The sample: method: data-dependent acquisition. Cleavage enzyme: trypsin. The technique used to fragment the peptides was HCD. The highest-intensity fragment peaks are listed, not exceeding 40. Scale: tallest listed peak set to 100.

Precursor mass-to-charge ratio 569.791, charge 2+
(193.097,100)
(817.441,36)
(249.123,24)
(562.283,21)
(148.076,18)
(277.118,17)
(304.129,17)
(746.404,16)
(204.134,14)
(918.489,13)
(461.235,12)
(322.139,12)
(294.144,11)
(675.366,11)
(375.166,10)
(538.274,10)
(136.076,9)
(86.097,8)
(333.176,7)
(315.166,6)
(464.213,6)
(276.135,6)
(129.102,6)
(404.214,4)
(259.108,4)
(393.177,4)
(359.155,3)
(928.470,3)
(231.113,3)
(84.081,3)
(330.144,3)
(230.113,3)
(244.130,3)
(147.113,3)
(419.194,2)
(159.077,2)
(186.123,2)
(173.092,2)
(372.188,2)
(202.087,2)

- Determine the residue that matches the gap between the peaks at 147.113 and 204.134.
  Taking the difference yields 57.021, in agreement with glycine (G), residue mass 57.021.

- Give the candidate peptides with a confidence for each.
  [Carbamidomethyl]-YTAAITGAEGK
How sure: very likely, 85%

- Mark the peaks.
  147.113 -> y1; 204.134 -> y2; 333.176 -> y3; 404.214 -> y4; 461.235 -> y5; 562.283 -> y6; 675.366 -> y7; 746.404 -> y8; 817.441 -> y9; 918.489 -> y10; 322.139 -> b2; 393.177 -> b3; 464.213 -> b4; 129.102 -> y1-H2O; 186.123 -> y2-H2O; 315.166 -> y3-H2O; 304.129 -> b2-H2O; 375.166 -> b3-H2O; 193.097 -> a1; 294.144 -> a2; 159.077 -> int(TG); 173.092 -> int(TA); 230.113 -> int(TGA); 244.130 -> int(TAA); 359.155 -> int(TGAE); 84.081 -> imm. K-NH3; 86.097 -> imm. L/I; 136.076 -> imm. Y

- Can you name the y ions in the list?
  y1, y2, y3, y4, y5, y6, y7, y8, y9 and y10.

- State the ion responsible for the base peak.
  The ion a1 gives the peak at m/z 193.097; it corresponds to the first residue (Y), charge 1+, minus CO.

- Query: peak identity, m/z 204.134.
  It is y2 at m/z 204.134: the last 2 residues (GK), charge 1+.

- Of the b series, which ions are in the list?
  b2, b3 and b4.